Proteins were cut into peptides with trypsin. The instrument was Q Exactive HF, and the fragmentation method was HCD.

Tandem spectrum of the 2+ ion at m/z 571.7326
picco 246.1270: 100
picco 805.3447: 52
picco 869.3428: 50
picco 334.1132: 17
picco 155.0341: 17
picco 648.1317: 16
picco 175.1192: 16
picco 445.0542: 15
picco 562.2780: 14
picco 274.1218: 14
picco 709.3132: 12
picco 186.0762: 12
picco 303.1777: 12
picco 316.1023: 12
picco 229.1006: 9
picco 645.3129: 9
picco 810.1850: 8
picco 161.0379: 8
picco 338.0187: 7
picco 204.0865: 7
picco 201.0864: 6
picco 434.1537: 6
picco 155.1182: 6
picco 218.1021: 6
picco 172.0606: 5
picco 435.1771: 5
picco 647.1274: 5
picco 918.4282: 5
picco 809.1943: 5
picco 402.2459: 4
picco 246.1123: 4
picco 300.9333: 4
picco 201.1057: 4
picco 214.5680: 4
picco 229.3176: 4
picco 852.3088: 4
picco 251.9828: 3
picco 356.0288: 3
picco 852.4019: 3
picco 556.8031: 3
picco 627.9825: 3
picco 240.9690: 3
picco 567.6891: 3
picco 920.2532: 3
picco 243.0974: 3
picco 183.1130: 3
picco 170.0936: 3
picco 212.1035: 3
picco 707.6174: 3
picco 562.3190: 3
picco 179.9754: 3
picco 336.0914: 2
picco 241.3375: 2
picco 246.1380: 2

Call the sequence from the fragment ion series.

The precursor m/z of 571.7326 at charge 2+ translates to a neutral mass of 1141.451 Da.

y series, reading in from the C-terminus, initial value water plus a proton (19.018):
y1 175.1192: +156.1014 = R
y2 303.1777: +128.0585 = Q
y3 402.2459: +99.0682 = V
y4 562.2780: +160.0321 = C(+57.02)
y5 709.3132: +147.0352 = M(+15.99)
y6 869.3428: +160.0296 = C(+57.02)
Final y -> MH+: 273.12 = possibly C(+57.02) + L/I, or S + W (order not shown)

The b series goes from the N-terminus, and its starting value is a proton (1.007):
b2 274.1218: +273.1145 = possibly C(+57.02) + L/I, or S + W (order not shown)
b3 434.1537: +160.0319 = C(+57.02)

What the steps support is [273.1145 Da]C[Carbamidomethyl]M[Oxidation]C[Carbamidomethyl]VQR; they leave the rest open.

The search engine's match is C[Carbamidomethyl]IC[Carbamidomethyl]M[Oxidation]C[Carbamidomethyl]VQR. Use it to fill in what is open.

273.1145 = C[Carbamidomethyl]I (calculated 273.115)
Whole peptide: calculated 1141.450 Da, measured 1141.451.

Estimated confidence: very strong
What each peak is: 246.1270: a_2, 805.3447: y_6-CH4SO, 869.3428: y_6, 175.1192: y_1, 562.2780: y_4, 274.1218: b_2, 709.3132: y_5, 303.1777: y_2, 645.3129: y_5-CH4SO, 434.1537: b_3, 435.1771: y_6²⁺, 918.4282: y_7-CH4SO, 402.2459: y_3, 852.3088: y_6-NH3